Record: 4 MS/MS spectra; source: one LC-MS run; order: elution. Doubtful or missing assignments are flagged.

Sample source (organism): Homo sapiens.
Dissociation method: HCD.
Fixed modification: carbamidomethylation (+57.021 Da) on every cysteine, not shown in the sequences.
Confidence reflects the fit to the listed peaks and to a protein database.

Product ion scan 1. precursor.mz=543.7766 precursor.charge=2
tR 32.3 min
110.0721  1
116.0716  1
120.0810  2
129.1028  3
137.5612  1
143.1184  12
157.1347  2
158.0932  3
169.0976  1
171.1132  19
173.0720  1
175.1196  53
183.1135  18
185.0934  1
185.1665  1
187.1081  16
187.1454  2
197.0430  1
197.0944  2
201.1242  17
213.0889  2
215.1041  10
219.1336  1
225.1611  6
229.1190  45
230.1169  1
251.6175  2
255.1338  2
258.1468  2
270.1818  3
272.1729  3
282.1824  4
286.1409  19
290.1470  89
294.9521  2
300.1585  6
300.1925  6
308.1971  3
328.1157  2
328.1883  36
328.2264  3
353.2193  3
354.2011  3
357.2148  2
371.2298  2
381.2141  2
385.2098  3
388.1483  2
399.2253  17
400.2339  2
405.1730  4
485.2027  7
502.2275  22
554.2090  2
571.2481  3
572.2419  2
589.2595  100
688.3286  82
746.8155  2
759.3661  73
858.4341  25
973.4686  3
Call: LDVAVSPDDR, 99%
Modified residues: none
From protein: tRNA (guanine-N(7)-)-methyltransferase non-catalytic subunit WDR4 (WDR4, P57081)
Neutral mass: 1085.539 Da
Order not fixed by the main ion series: none
Identified fragments:
- 143.1184: int. VA-CO
- 158.0932: y1-NH3
- 169.0976: int. VS-H2O
- 171.1132: int. VA
- 175.1196: y1
- 185.0934: int. SP
- 187.1081: int. VS
- 201.1242: a2
- 213.0889: int. PD
- 215.1041: int. DV
- 229.1190: b2
- 258.1468: int. AVS
- 270.1818: int. VAV
- 286.1409: int. DVA
- 290.1470: y2
- 300.1925: a3
- 328.1157: int. PDD
- 328.1883: b3
- 357.2148: int. VAVS
- 371.2298: a4
- 381.2141: b4-H2O
- 385.2098: int. DVAV
- 388.1483: y3-NH3
- 399.2253: b4
- 405.1730: y3
- 485.2027: y4-NH3
- 502.2275: y4
- 571.2481: y5-H2O
- 589.2595: y5
- 688.3286: y6
- 759.3661: y7
- 858.4341: y8
- 973.4686: y9

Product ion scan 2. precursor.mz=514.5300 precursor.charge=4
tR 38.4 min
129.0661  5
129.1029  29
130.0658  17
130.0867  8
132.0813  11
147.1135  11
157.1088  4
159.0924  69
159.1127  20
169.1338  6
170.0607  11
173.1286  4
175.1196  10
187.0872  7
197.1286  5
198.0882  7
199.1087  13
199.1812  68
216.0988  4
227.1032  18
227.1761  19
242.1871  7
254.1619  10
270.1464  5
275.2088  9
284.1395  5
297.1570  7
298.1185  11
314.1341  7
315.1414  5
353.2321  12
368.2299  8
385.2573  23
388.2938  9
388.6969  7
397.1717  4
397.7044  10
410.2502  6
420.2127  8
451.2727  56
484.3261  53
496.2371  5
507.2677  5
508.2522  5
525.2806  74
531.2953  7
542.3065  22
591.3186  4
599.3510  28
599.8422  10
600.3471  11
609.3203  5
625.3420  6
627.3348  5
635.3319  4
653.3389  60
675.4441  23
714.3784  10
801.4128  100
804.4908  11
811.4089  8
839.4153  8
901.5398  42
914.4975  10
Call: RPVGDQWQ(+0.98)SVPESTVLKK, 60%; else RPVGDQWQSVPESTVLKK isolated at M+1, 40%
The 1 Da shift has two readings: isotope or deamidation.
From protein: tRNA (guanine-N(7)-)-methyltransferase non-catalytic subunit WDR4 (WDR4, P57081)
Neutral mass: 2054.091 Da
Identified fragments for the first candidate:
- 129.1029: y1-H2O
- 130.0867: y1-NH3
- 147.1135: y1
- 159.0924: W immonium
- 169.1338: int. PV-CO
- 197.1286: int. PV
- 199.1087: int. PE-CO
- 227.1032: int. PE
- 242.1871: int. LK
- 254.1619: b2
- 275.2088: y2
- 314.1341: int. PES
- 353.2321: b3
- 388.2938: y3
- 410.2502: b4
- 420.2127: b7²⁺
- 451.2727: y8²⁺
- 507.2677: b5-H2O
- 508.2522: b5-NH3
- 525.2806: b5
- 599.8422: y11-H2O²⁺
- 600.3471: y11-H2O²⁺ iso1
- 625.3420: a6
- 627.3348: int. PESTVL
- 635.3319: b6-H2O
- 653.3389: b6
- 675.4441: y6
- 804.4908: y7
- 839.4153: b7
- 901.5398: y8

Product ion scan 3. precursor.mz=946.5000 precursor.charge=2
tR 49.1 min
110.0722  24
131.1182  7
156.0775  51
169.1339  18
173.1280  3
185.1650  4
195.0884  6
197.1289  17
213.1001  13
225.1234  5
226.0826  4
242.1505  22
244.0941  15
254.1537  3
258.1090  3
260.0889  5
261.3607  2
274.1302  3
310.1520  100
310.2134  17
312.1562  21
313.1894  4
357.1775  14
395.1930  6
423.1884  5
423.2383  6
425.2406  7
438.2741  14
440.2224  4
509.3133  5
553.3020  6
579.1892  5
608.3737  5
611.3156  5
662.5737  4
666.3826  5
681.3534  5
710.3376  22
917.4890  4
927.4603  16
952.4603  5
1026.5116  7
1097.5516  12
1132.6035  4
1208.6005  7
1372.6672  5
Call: IQDPVLQAVTSQTSLPGH isolated at M+1, 85%; else none of these, 15%
Modified residues: none
From protein: tRNA (guanine-N(7)-)-methyltransferase (METTL1, Q9UBP6)
Neutral mass: 1890.985 Da (M+1 peak)
Order not fixed by the main ion series: I1-Q2, P4-V5, T10-Q12, T13-S14
Identified fragments:
- 110.0722: H immonium
- 156.0775: y1
- 169.1339: int. PV-CO
- 195.0884: y2-H2O
- 197.1289: int. PV
- 213.1001: y2
- 225.1234: b2-NH3
- 242.1505: b2
- 244.0941: int. QD
- 310.1520: y3
- 310.2134: int. PVL
- 312.1562: int. DPV
- 313.1894: int. LQA
- 357.1775: b3
- 423.2383: y4
- 425.2406: int. DPVL
- 438.2741: int. PVLQ
- 509.3133: int. PVLQA
- 553.3020: b5
- 608.3737: int. PVLQAV
- 611.3156: y6
- 666.3826: b6
- 927.4603: y9
- 1026.5116: y10
- 1097.5516: y11
- 1208.6005: y12-NH3

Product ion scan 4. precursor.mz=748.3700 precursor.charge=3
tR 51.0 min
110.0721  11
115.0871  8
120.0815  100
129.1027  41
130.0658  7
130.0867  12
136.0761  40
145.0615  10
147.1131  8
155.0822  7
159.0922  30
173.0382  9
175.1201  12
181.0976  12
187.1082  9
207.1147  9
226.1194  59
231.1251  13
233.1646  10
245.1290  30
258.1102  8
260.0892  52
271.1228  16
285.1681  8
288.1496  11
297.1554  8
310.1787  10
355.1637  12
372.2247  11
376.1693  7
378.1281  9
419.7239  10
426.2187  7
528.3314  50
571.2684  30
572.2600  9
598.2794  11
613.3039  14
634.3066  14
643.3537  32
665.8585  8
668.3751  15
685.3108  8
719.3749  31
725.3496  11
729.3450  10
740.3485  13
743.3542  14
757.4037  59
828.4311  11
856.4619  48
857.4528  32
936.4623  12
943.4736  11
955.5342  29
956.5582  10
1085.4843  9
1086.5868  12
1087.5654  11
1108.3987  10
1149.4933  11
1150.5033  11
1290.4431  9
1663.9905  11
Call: QSDMKHWPFMVVNDAGRPK, 90%
Modified residues: none
From protein: Heat shock cognate 71 kDa protein (HSPA8, P11142)
Neutral mass: 2242.088 Da
Order not fixed by the main ion series: Q1-W7, P8-F9, A15-P18
Identified fragments:
- 110.0721: H immonium
- 120.0815: F immonium
- 129.1027: y1-H2O
- 130.0867: y1-NH3
- 147.1131: y1
- 159.0922: W immonium
- 285.1681: int. AGR
- 355.1637: b6-H2O²⁺
- 376.1693: int. PFM
- 419.7239: y8-H2O²⁺
- 528.3314: y5
- 572.2600: b5-H2O
- 643.3537: y6
- 665.8585: y12²⁺
- 685.3108: b11-H2O²⁺
- 757.4037: y7
- 856.4619: y8
- 955.5342: y9
- 1086.5868: y10